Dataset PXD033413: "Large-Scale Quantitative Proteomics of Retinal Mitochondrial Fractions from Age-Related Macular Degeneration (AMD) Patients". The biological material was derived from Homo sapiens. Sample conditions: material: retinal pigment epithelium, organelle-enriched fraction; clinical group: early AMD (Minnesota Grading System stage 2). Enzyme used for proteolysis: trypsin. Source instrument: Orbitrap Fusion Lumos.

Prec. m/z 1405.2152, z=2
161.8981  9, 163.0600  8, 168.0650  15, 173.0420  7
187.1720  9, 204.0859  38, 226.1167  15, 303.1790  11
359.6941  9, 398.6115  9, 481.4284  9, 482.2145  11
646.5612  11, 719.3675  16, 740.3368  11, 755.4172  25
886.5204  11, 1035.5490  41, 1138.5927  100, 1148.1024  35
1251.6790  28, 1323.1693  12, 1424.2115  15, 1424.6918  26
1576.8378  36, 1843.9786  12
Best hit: AGAWEPQPEGPLPLDIPQASPQQVQR, 0.90
PTMs: none; Molecular formula: C125H193N35O39; Explained intensity: 60%; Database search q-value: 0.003; Species: Homo sapiens; Measured neutral mass: 2808.416 Da; Order not shown by the fragments: A1-E5, P6-Q7, P8-E9, G10-L12, P13-D15, P17-S20, P21-V24, Q25-R26
Fragment annotation: 1138.59 y10, 1035.55 y19++, 1576.84 y14, 1148.10 y21++, 1251.68 y11, 755.42 y6, 226.12 int. PQ, 1843.98 y17, 740.34 b7, 303.18 y2